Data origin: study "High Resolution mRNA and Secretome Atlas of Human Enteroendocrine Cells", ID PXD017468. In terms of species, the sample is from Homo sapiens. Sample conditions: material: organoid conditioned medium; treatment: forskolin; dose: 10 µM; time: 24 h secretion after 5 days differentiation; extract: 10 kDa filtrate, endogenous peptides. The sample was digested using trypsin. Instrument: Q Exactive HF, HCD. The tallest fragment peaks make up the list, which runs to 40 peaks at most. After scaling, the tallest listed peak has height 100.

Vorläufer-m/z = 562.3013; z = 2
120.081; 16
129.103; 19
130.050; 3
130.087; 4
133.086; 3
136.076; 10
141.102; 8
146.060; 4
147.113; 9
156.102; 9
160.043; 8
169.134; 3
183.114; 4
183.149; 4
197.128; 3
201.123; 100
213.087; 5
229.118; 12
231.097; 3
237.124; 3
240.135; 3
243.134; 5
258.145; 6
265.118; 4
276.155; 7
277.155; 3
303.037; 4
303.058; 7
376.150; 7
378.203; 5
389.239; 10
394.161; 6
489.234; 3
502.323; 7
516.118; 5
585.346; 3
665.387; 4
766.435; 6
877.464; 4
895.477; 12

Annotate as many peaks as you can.
  147.11 y1 +K
  276.16 y2 +E
  389.24 y3 +L
  502.32 y4 +L
  665.39 y5 +Y
  766.44 y6 +T
  895.48 y7 +E
  229.12 b2 +DI
  129.10 y1-H2O
  130.09 y1-NH3
  258.15 y2-H2O
  877.46 y7-H2O
  201.12 a2
  213.09 int. ET-H2O
  231.10 int. ET
  237.12 int. TY-CO
  243.13 int. IE
  265.12 int. TY
  277.16 int. YL
  376.15 int. ETY-H2O
  378.20 int. TYL
  394.16 int. ETY
  136.08 immonium Y

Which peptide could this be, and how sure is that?
DIETYLLEK - 99%

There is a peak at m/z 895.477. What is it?
The peak at m/z 895.477 comes from y7, that is, the last 7 residues (ETYLLEK), charge 1+.

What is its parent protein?
Myosin-2 (MYH2, Q9UKX2), residues 265 to 273 (shared; other genes: 7).

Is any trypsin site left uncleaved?
No, none.

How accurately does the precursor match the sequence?
Theoretical m/z 562.2977; mass error +6.4 ppm.